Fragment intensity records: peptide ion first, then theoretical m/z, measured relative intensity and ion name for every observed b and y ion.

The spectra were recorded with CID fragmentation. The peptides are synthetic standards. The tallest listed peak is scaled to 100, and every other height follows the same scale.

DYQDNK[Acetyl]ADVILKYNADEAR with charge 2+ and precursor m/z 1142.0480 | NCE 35
375.1987	20.0 = y3
407.1561	1.0 = b3
490.2256	6.0 = y4
522.1830	4.0 = b4
540.2776	1.0 = y9(2+)
561.2627	7.0 = y5
636.2260	8.0 = b5
646.3539	1.0 = y11(2+)
675.3057	33.0 = y6
739.3859	2.0 = y13(2+)
804.8989	2.0 = b13(2+)
806.3315	21.0 = b6
824.4387	9.0 = y14(2+)
838.3690	96.0 = y7
861.9203	2.0 = b14(2+)
877.3687	9.0 = b7
881.4601	65.0 = y15(2+)
897.4388	3.0 = b15(2+)
938.9736	9.0 = y16(2+)
954.9523	3.0 = b16(2+)
966.4639	67.0 = y8
992.3956	9.0 = b8
1003.0029	6.0 = y17(2+)
1019.4736	1.0 = b17(2+)
1054.9922	2.0 = b18(2+)
1079.5480	92.0 = y9
1084.5345	100.0 = y18(2+)
1091.4640	18.0 = b9
1192.6321	53.0 = y10
1204.5481	17.0 = b10
1291.7004	63.0 = y11
1317.6321	12.0 = b11
1406.7274	31.0 = y12
1445.7271	1.0 = b12
1477.7645	38.0 = y13
1608.7904	17.0 = b13
1647.8701	10.0 = y14
1722.8334	4.0 = b14
1761.9130	6.0 = y15
1793.8705	4.0 = b15
1876.9399	5.0 = y16
1908.8973	16.0 = b16

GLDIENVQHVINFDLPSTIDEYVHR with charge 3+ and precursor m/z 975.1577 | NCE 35
312.1779	3.0 = y2
399.2238	2.0 = b4
411.2463	3.0 = y3
466.2352	2.0 = y7(2+)
528.2664	3.0 = b5
553.2855	2.0 = b10(2+)
560.2751	2.0 = y9(2+)
574.3096	6.0 = y4
608.8015	55.0 = y10(2+)
609.8275	8.0 = b11(2+)
642.3093	2.0 = b6
665.3435	22.0 = y11(2+)
666.8489	8.0 = b12(2+)
703.3522	16.0 = y5
722.8570	4.0 = y12(2+)
740.3832	9.0 = b13(2+)
741.3777	4.0 = b7
796.3912	4.0 = y13(2+)
797.8966	21.0 = b14(2+)
818.3792	26.0 = y6
853.4127	11.0 = y14(2+)
854.4387	16.0 = b15(2+)
869.4363	4.0 = b8
902.9650	7.0 = b16(2+)
909.9547	8.0 = y15(2+)
931.4632	18.0 = y7
946.4811	6.0 = b17(2+)
959.4889	4.0 = y16(2+)
997.0049	2.0 = b18(2+)
1006.4952	4.0 = b9
1028.0183	12.0 = y17(2+)
1032.5109	11.0 = y8
1053.5470	3.0 = b19(2+)
1092.0476	11.0 = y18(2+)
1105.5636	11.0 = b10
1119.5430	13.0 = y9
1141.5818	5.0 = y19(2+)
1175.5817	2.0 = b21(2+)
1198.6033	15.0 = y20(2+)
1216.5957	100.0 = y10
1218.6477	41.0 = b11
1257.1134	1.0 = b22(2+)
1263.1246	10.0 = y21(2+)
1306.6476	3.0 = b23(2+)
1319.6666	4.0 = y22(2+)
1329.6797	7.0 = y11
1332.6907	7.0 = b12
1375.1770	5.0 = b24(2+)
1377.1801	2.0 = y23(2+)
1444.7067	7.0 = y12
1479.7590	4.0 = b13
1591.7751	1.0 = y13
1594.7860	12.0 = b14
1705.8180	2.0 = y14
1707.8701	23.0 = b15

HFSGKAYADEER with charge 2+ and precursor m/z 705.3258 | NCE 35
285.1346	38.0 = b2
304.1616	13.0 = y2
372.1666	3.0 = b3
429.1881	2.0 = b4
433.2041	21.0 = y3
491.2354	2.0 = y8(2+)
519.7462	2.0 = y9(2+)
548.2311	4.0 = y4
557.2831	9.0 = b5
563.2622	5.0 = y10(2+)
618.2700	1.0 = b11(2+)
619.2682	13.0 = y5
628.3202	12.0 = b6
636.7964	48.0 = y11(2+)
782.3315	15.0 = y6
791.3835	4.0 = b7
853.3687	39.0 = y7
862.4206	4.0 = b8
977.4476	24.0 = b9
981.4636	6.0 = y8
1038.4851	24.0 = y9
1106.4901	17.0 = b10
1125.5171	100.0 = y10
1235.5327	7.0 = b11
1272.5854	10.0 = y11

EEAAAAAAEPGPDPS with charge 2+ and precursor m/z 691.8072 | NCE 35
203.1026	3.0 = y2
330.1296	3.0 = b3
401.1667	4.0 = b4
415.1823	2.0 = y4
472.2038	15.0 = y5
543.2409	57.0 = b6
569.2566	100.0 = y6
614.2780	34.0 = b7
685.3151	1.0 = b8
698.2991	9.0 = y7
769.3363	32.0 = y8
814.3577	92.0 = b9
840.3734	78.0 = y9
911.4105	17.0 = y10
968.4319	2.0 = b11
982.4476	5.0 = y11
1053.4847	2.0 = y12
1180.5117	13.0 = b13

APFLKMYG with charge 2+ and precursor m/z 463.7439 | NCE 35
169.0972	10.0 = b2
239.1026	7.0 = y2
316.1656	7.0 = b3
370.1431	3.0 = y3
379.6989	31.0 = y6(2+)
426.2278	19.0 = b7(2+)
428.2253	100.0 = y7(2+)
429.2496	46.0 = b4
498.2381	18.0 = y4
557.3446	3.0 = b5
611.3221	21.0 = y5
688.3851	7.0 = b6
758.3906	45.0 = y6
851.4484	2.0 = b7
855.4433	3.0 = y7